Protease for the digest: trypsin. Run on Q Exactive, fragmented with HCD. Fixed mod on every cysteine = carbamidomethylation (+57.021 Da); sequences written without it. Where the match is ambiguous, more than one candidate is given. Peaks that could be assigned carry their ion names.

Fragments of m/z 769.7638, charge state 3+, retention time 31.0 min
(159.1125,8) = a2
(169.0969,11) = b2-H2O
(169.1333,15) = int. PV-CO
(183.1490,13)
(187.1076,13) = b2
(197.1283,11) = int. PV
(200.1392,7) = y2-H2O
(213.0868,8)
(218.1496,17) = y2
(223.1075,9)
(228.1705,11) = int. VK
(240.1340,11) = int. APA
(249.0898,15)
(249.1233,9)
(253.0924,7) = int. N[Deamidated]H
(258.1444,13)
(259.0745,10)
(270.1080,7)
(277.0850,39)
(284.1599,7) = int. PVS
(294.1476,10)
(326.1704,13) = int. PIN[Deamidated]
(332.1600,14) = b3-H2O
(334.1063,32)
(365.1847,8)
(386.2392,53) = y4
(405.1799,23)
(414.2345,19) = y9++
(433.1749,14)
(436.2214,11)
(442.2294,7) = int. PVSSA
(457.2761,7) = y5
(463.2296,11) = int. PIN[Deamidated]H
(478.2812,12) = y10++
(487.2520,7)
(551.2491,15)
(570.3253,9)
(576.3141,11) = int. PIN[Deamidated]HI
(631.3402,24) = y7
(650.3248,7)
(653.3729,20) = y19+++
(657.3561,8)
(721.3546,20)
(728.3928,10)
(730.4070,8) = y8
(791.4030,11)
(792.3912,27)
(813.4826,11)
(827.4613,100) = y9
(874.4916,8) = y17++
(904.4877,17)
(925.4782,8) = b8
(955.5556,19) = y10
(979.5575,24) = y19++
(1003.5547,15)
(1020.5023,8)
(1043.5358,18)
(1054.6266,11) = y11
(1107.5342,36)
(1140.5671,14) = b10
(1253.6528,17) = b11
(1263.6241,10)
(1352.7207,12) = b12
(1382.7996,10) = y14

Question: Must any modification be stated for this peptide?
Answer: Yes, it bears deamidation on N6.

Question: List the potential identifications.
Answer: VSYPIN[Deamidated]HITNIVKPVSSAPAAK [0.95]